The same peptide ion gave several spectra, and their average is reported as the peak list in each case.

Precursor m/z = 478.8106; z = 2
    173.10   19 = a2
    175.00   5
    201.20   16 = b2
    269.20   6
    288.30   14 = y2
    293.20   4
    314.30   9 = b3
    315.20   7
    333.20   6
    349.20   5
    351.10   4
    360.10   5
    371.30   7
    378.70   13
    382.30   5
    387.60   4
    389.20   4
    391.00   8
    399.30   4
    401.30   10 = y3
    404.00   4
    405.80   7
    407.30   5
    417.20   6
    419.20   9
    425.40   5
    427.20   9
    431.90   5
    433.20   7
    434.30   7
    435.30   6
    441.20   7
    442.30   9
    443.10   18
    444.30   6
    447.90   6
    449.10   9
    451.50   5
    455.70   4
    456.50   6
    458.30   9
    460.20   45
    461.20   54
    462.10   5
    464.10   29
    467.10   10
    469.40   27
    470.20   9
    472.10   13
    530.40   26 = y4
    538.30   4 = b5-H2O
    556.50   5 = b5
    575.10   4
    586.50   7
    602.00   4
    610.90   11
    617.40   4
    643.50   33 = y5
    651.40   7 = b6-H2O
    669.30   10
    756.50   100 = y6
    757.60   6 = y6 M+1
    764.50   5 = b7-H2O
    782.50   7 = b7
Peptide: SILLELIR
Estimated probability: 0.99
Formula: C44H81N11O12; Explained intensity: 36%; Cleavages seen: 6 of 7; Order not fixed by the main ion series: S1-I2

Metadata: The sample is from Schizosaccharomyces pombe. Fragmentation | CID. Fragment m/z values are accurate only to about 0.5.